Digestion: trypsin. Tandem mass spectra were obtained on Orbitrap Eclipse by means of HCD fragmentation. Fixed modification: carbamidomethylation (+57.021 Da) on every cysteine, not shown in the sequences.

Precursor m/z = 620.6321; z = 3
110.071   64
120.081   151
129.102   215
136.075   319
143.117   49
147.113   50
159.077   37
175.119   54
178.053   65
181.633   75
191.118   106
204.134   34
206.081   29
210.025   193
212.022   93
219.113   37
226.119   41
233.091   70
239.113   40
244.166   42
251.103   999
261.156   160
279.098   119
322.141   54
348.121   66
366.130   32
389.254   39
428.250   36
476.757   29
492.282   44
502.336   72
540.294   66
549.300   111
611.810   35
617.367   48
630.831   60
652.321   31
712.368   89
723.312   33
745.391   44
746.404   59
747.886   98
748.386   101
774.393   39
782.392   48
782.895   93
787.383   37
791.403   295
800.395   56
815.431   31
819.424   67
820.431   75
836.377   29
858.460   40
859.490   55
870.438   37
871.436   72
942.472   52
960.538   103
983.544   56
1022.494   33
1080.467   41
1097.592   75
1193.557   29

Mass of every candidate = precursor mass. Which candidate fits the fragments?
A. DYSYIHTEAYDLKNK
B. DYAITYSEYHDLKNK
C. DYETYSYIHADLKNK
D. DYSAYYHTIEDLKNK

DYSAYYHTIEDLKNK, candidate D. The number of matched b and y ions is 10 for A, 7 for B, 7 for C and 16 for D.

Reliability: very high, 99%
Labelled peaks:
y1: 147.113
y2: 261.156
y3: 389.254
y4: 502.336
y5: 617.367
y6: 746.404
y7: 859.490
y8: 960.538
y9: 1097.592
y9++: 549.300
y10++: 630.831
y11++: 712.368
y12++: 747.886
y13++: 791.403
b2: 279.098
b3: 366.130
y1-H2O: 129.102
y9-H2O++: 540.294
y13-H2O++: 782.392
y13-NH3++: 782.895
b3-H2O: 348.121
a2: 251.103
internal SA: 159.077
internal HT: 239.113
internal YSA: 322.141
imm. H: 110.071
imm. Y: 136.075
y12++ isotope: 748.386